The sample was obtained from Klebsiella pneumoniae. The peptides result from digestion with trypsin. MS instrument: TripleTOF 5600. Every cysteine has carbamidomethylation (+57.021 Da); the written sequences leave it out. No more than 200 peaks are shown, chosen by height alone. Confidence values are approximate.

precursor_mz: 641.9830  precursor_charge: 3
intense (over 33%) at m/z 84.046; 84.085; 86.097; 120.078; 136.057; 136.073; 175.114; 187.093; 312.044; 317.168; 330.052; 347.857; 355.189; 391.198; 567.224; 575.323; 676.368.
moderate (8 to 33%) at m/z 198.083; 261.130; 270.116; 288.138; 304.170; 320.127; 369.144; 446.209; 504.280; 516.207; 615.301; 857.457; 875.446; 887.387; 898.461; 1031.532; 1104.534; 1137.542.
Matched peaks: y3 +SER (391.20); y4 +L (504.28); y5 +A (575.32); y6 +T (676.37); y8 +AQ (875.45); y10 +GV (1031.53); y3-H2O^2+ (187.09); y8-H2O (857.46); immonium E-H2O (84.05); immonium L/I (86.10); immonium Y (136.07)
Rank 1: YGSWWNVGVAQTALSER
Reliability: 90%
Mods: none | Elemental formula: C87H126N24O26 | Monoisotopic mass: 1922.9275 Da | Mass error: -0.2 ppm | Cleavages seen: 6 of 16 | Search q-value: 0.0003 | Neutral mass: 1922.927 Da